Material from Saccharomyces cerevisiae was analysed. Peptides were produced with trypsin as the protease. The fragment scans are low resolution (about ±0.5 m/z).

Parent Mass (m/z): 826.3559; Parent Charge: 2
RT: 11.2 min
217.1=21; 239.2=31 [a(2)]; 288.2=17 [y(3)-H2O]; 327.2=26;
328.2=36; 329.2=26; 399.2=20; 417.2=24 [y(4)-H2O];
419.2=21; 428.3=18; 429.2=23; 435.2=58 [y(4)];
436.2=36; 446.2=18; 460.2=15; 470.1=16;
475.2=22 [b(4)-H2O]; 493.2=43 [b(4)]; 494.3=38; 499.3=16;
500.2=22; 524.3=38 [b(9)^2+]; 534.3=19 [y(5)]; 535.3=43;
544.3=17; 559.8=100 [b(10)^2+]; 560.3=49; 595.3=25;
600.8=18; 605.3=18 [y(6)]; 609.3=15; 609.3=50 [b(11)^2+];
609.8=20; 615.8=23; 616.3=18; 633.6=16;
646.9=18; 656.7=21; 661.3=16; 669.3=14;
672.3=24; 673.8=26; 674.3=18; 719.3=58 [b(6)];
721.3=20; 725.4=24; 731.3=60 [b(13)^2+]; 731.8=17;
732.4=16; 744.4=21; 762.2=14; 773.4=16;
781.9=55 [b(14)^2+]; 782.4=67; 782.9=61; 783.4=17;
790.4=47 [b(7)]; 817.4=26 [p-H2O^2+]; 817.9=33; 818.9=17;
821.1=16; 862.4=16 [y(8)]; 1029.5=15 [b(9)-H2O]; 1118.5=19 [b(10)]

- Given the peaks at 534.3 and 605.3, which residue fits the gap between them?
  Here the gap is 71.0, a match for alanine (A) with its residue mass of 71.0.

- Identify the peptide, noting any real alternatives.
  HEPEPEAEQAVEDTA
ID confidence: 99%
Next best: nothing close

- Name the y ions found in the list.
  y4, y5, y6 and y8.